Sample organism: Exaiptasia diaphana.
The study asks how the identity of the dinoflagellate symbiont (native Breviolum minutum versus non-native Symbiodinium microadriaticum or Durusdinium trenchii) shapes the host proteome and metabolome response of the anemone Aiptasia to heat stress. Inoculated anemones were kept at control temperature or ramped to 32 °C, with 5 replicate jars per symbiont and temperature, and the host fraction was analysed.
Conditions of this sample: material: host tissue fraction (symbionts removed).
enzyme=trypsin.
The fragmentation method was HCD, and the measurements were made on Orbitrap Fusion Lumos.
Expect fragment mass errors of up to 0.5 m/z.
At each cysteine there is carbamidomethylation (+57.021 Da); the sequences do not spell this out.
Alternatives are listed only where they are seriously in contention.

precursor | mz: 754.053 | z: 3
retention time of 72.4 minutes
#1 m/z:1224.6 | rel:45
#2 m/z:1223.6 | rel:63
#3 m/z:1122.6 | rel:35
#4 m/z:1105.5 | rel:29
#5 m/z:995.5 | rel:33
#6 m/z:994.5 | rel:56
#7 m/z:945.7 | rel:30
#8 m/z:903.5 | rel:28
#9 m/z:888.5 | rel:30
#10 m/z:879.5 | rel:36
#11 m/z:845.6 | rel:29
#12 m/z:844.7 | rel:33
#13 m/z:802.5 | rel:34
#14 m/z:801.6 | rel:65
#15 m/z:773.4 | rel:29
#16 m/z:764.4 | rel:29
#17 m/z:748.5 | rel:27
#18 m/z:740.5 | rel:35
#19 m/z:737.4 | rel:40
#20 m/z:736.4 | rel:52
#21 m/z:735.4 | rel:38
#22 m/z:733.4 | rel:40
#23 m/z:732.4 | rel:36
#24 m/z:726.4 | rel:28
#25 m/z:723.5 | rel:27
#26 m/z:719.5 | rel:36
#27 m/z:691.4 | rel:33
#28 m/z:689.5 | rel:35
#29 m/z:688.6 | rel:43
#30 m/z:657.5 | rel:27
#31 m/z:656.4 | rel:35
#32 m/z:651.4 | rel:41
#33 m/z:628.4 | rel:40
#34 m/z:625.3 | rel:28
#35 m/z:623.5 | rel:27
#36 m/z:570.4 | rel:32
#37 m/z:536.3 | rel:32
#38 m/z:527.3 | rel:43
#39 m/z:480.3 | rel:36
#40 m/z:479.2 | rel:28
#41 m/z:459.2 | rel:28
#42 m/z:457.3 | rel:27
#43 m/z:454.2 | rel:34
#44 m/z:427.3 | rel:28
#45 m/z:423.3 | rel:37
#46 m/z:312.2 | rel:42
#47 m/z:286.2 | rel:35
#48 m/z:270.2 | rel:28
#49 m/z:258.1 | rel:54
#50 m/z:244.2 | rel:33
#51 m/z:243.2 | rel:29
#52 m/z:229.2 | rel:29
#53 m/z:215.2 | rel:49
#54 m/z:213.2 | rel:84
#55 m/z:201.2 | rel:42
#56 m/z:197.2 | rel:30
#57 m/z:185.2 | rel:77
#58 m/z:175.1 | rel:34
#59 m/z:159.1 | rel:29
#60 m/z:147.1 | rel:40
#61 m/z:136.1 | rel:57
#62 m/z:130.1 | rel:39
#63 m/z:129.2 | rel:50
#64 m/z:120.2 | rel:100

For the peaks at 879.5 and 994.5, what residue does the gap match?
The residue matching the gap of 115.0 is aspartate (D), residue mass 115.0.

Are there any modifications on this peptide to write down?
No modifications to list.

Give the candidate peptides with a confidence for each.
LVVWGANPSITQDDLDLFEK
Confidence: 99%

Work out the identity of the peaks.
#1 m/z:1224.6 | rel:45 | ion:y10 iso1
#2 m/z:1223.6 | rel:63 | ion:y10
#3 m/z:1122.6 | rel:35 | ion:y9
#4 m/z:1105.5 | rel:29 | ion:y9-NH3
#5 m/z:995.5 | rel:33 | ion:y8 iso1
#6 m/z:994.5 | rel:56 | ion:y8
#7 m/z:945.7 | rel:30 | ion:unassigned
#8 m/z:903.5 | rel:28 | ion:unassigned
#9 m/z:888.5 | rel:30 | ion:unassigned
#10 m/z:879.5 | rel:36 | ion:y7
#11 m/z:845.6 | rel:29 | ion:unassigned
#12 m/z:844.7 | rel:33 | ion:unassigned
#13 m/z:802.5 | rel:34 | ion:unassigned
#14 m/z:801.6 | rel:65 | ion:unassigned
#15 m/z:773.4 | rel:29 | ion:unassigned
#16 m/z:764.4 | rel:29 | ion:y6
#17 m/z:748.5 | rel:27 | ion:parent-H2O^3+
#18 m/z:740.5 | rel:35 | ion:b7
#19 m/z:737.4 | rel:40 | ion:unassigned
#20 m/z:736.4 | rel:52 | ion:unassigned
#21 m/z:735.4 | rel:38 | ion:unassigned
#22 m/z:733.4 | rel:40 | ion:unassigned
#23 m/z:732.4 | rel:36 | ion:unassigned
#24 m/z:726.4 | rel:28 | ion:unassigned
#25 m/z:723.5 | rel:27 | ion:b7-NH3
#26 m/z:719.5 | rel:36 | ion:unassigned
#27 m/z:691.4 | rel:33 | ion:b13^2+
#28 m/z:689.5 | rel:35 | ion:unassigned
#29 m/z:688.6 | rel:43 | ion:unassigned
#30 m/z:657.5 | rel:27 | ion:unassigned
#31 m/z:656.4 | rel:35 | ion:unassigned
#32 m/z:651.4 | rel:41 | ion:y5
#33 m/z:628.4 | rel:40 | ion:unassigned
#34 m/z:625.3 | rel:28 | ion:b12-H2O^2+ or b12-NH3^2+
#35 m/z:623.5 | rel:27 | ion:unassigned
#36 m/z:570.4 | rel:32 | ion:unassigned
#37 m/z:536.3 | rel:32 | ion:y4
#38 m/z:527.3 | rel:43 | ion:unassigned
#39 m/z:480.3 | rel:36 | ion:b4-H2O
#40 m/z:479.2 | rel:28 | ion:unassigned
#41 m/z:459.2 | rel:28 | ion:unassigned
#42 m/z:457.3 | rel:27 | ion:unassigned
#43 m/z:454.2 | rel:34 | ion:unassigned
#44 m/z:427.3 | rel:28 | ion:unassigned
#45 m/z:423.3 | rel:37 | ion:y3
#46 m/z:312.2 | rel:42 | ion:b3
#47 m/z:286.2 | rel:35 | ion:unassigned
#48 m/z:270.2 | rel:28 | ion:unassigned
#49 m/z:258.1 | rel:54 | ion:unassigned
#50 m/z:244.2 | rel:33 | ion:unassigned
#51 m/z:243.2 | rel:29 | ion:unassigned
#52 m/z:229.2 | rel:29 | ion:unassigned
#53 m/z:215.2 | rel:49 | ion:unassigned
#54 m/z:213.2 | rel:84 | ion:b2
#55 m/z:201.2 | rel:42 | ion:unassigned
#56 m/z:197.2 | rel:30 | ion:unassigned
#57 m/z:185.2 | rel:77 | ion:a2
#58 m/z:175.1 | rel:34 | ion:unassigned
#59 m/z:159.1 | rel:29 | ion:immonium W
#60 m/z:147.1 | rel:40 | ion:y1
#61 m/z:136.1 | rel:57 | ion:unassigned
#62 m/z:130.1 | rel:39 | ion:unassigned
#63 m/z:129.2 | rel:50 | ion:y1-H2O
#64 m/z:120.2 | rel:100 | ion:immonium F

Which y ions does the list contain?
y1, y3, y4, y5, y6, y7, y8, y9 and y10.